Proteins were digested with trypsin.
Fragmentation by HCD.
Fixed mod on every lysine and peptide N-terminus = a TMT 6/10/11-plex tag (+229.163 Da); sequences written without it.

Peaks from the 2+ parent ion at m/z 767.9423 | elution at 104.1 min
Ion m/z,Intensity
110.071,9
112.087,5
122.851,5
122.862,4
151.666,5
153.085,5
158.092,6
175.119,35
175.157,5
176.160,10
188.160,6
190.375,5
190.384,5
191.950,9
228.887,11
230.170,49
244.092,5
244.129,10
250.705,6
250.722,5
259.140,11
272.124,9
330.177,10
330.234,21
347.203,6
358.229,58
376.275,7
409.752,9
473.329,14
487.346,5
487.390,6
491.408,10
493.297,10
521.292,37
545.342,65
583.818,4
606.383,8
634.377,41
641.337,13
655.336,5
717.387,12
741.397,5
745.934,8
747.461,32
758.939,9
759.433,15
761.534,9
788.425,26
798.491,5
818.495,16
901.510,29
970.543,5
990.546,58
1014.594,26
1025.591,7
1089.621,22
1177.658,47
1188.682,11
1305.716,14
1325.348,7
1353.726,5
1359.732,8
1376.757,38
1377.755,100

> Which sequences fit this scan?
QYLLAGDVVATR (99%)

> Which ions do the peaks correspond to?
545.342,y5
358.229,b1
990.546,b7
230.170,whole tag
1177.658,y11
634.377,b3
521.292,b2
175.119,y1
747.461,b4
901.510,y9
788.425,y8
1014.594,y10
1089.621,b8
330.234,a1
818.495,b5
759.433,precursor-NH3^2
717.387,y7
1188.682,b9
259.140,y2-NH3
493.297,a2
330.177,y3-NH3
272.124,internal GDV
758.939,precursor-H2O^2
606.383,a3
347.203,y3
158.092,y1-NH3
244.092,internal AGD
112.087,R-NH3 immonium

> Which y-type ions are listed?
y1, y3, y5, y7, y8, y9, y10 and y11.

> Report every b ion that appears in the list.
b1, b2, b3, b4, b5, b7, b8 and b9.

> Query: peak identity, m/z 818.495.
The signal at m/z 818.495 is annotated b5: the first 5 residues (QYLLA), charge 1+.